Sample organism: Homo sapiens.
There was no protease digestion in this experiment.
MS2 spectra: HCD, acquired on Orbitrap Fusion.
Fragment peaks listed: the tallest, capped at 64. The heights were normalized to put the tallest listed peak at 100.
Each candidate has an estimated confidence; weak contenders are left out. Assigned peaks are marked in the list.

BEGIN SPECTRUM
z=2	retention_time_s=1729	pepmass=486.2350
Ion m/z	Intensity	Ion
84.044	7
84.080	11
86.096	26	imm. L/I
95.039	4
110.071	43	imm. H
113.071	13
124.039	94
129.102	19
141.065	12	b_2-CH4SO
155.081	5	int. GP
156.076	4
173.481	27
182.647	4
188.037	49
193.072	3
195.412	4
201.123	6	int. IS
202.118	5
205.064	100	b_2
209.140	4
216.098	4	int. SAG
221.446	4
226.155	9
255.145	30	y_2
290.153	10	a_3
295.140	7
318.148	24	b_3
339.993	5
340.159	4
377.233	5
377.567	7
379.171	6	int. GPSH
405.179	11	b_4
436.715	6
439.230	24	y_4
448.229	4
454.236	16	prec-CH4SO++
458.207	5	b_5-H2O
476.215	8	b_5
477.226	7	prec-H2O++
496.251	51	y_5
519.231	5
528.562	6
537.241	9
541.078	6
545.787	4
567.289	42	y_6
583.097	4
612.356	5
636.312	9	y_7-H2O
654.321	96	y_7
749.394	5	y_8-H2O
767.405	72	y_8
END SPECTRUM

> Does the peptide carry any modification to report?
Yes. Present: oxidation on M2.

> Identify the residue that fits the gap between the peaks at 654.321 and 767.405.
Peak-to-peak difference 113.084; matches leucine or isoleucine (L/I), residue mass 113.084.

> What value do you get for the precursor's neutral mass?
(m/z − 1.00728) × 2 = 970.455 Da.

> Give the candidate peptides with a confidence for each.
1. GM[Oxidation]ISAGPSHV | 99%